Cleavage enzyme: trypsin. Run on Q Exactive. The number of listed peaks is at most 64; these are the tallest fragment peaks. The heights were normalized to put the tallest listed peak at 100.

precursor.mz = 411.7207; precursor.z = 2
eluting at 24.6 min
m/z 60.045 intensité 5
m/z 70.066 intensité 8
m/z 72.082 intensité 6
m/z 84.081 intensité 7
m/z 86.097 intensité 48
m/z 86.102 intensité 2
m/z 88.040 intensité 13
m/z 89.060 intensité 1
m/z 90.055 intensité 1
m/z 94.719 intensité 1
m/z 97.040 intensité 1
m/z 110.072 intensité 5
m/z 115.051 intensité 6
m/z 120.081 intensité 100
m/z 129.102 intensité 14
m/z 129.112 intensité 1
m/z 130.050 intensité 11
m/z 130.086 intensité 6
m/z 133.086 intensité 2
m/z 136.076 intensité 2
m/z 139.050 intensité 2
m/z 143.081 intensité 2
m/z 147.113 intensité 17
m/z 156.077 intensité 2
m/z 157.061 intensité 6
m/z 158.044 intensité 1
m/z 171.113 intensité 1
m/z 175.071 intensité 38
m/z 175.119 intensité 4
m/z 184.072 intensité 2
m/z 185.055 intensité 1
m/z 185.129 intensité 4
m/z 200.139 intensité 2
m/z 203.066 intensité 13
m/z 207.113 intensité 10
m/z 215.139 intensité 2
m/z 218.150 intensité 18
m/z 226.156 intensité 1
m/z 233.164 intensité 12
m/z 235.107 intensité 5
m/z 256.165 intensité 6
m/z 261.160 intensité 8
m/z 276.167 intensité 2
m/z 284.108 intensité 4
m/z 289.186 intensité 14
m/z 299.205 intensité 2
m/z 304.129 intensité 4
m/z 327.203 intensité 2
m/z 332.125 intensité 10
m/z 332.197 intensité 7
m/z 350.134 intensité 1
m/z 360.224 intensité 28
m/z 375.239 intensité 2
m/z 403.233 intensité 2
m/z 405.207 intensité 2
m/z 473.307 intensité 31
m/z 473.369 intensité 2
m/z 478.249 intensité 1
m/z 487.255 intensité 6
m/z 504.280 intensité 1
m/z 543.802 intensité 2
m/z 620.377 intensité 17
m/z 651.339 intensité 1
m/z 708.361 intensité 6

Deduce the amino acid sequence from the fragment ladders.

Precursor at m/z 411.7207 and 2+, hence neutral mass 821.427 Da.

y ladder, starting at 19.018 for water plus a proton, read from the C-terminus:
y1 147.113: +128.095 = K
y2 218.150: +71.037 = A
y3 289.186: +71.036 = A
y4 360.224: +71.038 = A
y5 473.307: +113.083 = L/I
y6 620.377: +147.070 = F
Between the last y ion and the whole peptide (MH+): 202.06 = perhaps D + S (order unknown)

Stepping through the b ions from the N-terminus, beginning from a proton (1.007):
b2 203.066: +202.059 = perhaps A + M, or D + S (order unknown)
b3 350.134: +147.068 = F

Result: (202.059 Da)FLAAAK, incomplete where a mass is shown. Mass does not tell L from I, so L stands for either.

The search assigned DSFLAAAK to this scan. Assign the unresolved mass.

DS accounts for the 202.059 gap (calc. 202.059).
The peptide's calculated mass is 821.428 Da.

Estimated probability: 99%
Ion assignments:
m/z 60.045: Imm-S
m/z 84.081: Imm-K-NH3
m/z 86.097: Imm-L/I
m/z 88.040: a_1
m/z 120.081: Imm-F
m/z 129.102: y_1-H2O
m/z 130.086: y_1-NH3
m/z 143.081: int. AA
m/z 147.113: y_1
m/z 175.071: a_2
m/z 185.055: b_2-H2O
m/z 185.129: int. LA
m/z 200.139: y_2-H2O
m/z 203.066: b_2
m/z 207.113: int. SF-CO
m/z 218.150: y_2
m/z 233.164: int. FL-CO
m/z 235.107: int. SF
m/z 256.165: int. LAA
m/z 261.160: int. FL
m/z 289.186: y_3
m/z 327.203: int. LAAA
m/z 332.125: b_3-H2O
m/z 332.197: int. FLA
m/z 350.134: b_3
m/z 360.224: y_4
m/z 403.233: int. FLAA
m/z 473.307: y_5
m/z 620.377: y_6